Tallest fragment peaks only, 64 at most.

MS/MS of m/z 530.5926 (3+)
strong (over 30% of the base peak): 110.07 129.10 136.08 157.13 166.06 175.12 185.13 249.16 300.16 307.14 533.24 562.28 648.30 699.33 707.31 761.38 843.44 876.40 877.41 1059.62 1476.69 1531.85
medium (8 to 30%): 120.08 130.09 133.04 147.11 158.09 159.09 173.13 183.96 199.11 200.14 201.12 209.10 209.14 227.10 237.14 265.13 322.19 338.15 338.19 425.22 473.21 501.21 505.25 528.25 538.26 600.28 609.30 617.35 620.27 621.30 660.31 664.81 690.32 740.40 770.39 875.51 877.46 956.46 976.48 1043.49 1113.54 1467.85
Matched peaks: 110.07 (imm H); 129.10 (y1-H2O); 130.09 (y1-NH3); 133.04 (imm C(cam)); 136.08 (imm Y); 147.11 (y1); 249.16 (a2); 307.14 (y2); 338.15 (int EAH); 501.21 (int YEAH); 533.24 (y4); 620.27 (y5); 707.31 (y6); 770.39 (b7); 877.41 (y8); 976.48 (y9); 1113.54 (y10); 1476.69 (y13)
Sequences that fit:
* IYEAHVGISSPEC[Carbamidomethyl]K: very strong, 99%
Precursor mass error: +0.3 ppm | Cleavages seen: 10 of 13 | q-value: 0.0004 | Protein: 1,4-alpha-glucan-branching enzyme (SMACR_04163, A0A8S8ZS78) | Organism: Sordaria macrospora | Neutral mass: 1588.756 Da | Residues the ladder does not order: Y2-A4, P11-E12

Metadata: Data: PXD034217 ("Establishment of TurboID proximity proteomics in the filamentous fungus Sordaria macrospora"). Taxon: Sordaria macrospora. The protease used was trypsin. Instrument for these spectra: Q Exactive HF. Charge deconvolution was applied to those fragments whose charge was readable.